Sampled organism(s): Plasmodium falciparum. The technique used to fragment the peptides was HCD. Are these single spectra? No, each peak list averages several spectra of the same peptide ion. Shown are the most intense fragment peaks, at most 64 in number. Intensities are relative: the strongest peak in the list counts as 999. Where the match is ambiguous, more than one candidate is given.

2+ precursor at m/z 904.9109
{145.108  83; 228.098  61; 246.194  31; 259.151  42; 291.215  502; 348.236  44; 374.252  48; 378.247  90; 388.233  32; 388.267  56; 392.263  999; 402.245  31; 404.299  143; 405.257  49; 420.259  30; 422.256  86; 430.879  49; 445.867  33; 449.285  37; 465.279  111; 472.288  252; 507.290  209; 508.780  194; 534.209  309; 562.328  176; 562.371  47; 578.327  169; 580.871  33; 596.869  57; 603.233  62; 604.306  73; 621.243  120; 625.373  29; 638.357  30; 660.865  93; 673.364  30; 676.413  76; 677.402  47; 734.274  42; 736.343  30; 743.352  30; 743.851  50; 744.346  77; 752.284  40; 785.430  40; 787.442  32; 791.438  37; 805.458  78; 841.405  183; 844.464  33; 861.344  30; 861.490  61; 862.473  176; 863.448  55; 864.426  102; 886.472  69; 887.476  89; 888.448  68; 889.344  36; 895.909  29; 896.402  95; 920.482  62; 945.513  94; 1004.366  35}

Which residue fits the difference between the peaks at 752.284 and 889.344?
Gap: 137.060 | Match: histidine (H) | Residue mass: 137.059

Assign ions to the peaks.
y1+ +K(itraq4) 291.22 | y2+ +L 404.30 | y4+ +GT 562.37 | y5+ +N 676.41 | y6+ +E 805.46 | y7+ +D 920.48 | b1+ +(itraq4)-N 259.15 | b3+ +C(cam)D 534.21 | b4+ +S 621.24 | b5+ +M 752.28 | b6+ +H 889.34 | b7+ +D 1004.37 | y6-H2O+ 787.44 | b4-H2O+ 603.23 | b5-H2O+ 734.27 | a6+ 861.34 | parent-H2O++ 895.91 | parent-NH3++ 896.40 | whole tag 145.11

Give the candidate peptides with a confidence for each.
(itraq4)-NC(cam)DSMHDENGTLK(itraq4) [99%]

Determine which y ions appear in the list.
y1, y2, y4, y5, y6 and y7.